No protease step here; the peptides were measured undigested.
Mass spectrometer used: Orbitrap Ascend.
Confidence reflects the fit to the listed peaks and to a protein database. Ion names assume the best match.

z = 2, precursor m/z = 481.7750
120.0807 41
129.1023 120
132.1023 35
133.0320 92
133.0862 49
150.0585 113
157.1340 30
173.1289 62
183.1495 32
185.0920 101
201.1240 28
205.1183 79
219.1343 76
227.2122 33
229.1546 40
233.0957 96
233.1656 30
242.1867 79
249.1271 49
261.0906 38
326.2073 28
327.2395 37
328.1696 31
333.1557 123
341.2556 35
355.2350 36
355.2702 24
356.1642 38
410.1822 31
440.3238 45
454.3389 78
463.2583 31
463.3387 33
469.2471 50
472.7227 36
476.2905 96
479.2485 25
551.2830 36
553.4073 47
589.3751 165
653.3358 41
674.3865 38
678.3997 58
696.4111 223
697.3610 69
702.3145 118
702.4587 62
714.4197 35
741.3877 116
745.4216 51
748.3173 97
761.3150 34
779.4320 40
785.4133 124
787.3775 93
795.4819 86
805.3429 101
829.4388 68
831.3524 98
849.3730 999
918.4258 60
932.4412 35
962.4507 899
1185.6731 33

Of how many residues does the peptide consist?
The peptide is 8 residues long.

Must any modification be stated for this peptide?
No, none to report.

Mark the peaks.
b6-H2O (696.41), y5 (589.38), y1 (150.06), y4 (476.29), a2 (233.10), b7-H2O (795.48), y6 (702.46), b4-H2O (469.25), y2 (249.13), b2 (261.09), b3-H2O (356.16), b6 (714.42)

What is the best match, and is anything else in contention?
#1 EMILKVVM	99%

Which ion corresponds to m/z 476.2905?
m/z 476.2905 corresponds to y4, i.e. the last 4 residues (KVVM), charge 1+.